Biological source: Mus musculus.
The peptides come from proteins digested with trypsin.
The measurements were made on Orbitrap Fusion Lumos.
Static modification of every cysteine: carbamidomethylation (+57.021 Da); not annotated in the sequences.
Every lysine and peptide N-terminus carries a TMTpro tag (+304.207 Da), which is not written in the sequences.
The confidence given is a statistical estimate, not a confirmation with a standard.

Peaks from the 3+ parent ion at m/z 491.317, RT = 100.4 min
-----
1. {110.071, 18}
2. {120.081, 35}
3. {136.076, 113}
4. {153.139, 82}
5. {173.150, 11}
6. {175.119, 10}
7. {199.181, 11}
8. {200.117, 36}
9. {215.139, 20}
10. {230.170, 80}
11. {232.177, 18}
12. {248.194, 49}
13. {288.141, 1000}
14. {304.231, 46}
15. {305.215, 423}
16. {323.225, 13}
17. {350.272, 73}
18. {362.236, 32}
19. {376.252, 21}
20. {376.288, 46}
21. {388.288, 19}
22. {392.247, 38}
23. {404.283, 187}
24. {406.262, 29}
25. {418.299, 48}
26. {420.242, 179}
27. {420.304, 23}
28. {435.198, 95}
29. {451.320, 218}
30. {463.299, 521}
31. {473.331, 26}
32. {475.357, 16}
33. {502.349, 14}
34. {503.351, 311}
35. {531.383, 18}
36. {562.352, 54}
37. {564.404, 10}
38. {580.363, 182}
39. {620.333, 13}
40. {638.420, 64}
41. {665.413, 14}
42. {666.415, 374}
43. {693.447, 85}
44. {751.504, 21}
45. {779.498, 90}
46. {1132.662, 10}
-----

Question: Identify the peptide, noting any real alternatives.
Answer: VVYILEK, 99%

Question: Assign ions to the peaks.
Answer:
mz,ion
136.08,imm. Y
305.22,cleaved tag
376.29,a1
404.28,b1
451.32,y1
475.36,a2
503.35,b2
562.35,y2-H2O
580.36,y2
638.42,a3
666.42,b3
693.45,y3
751.50,a4
779.50,b4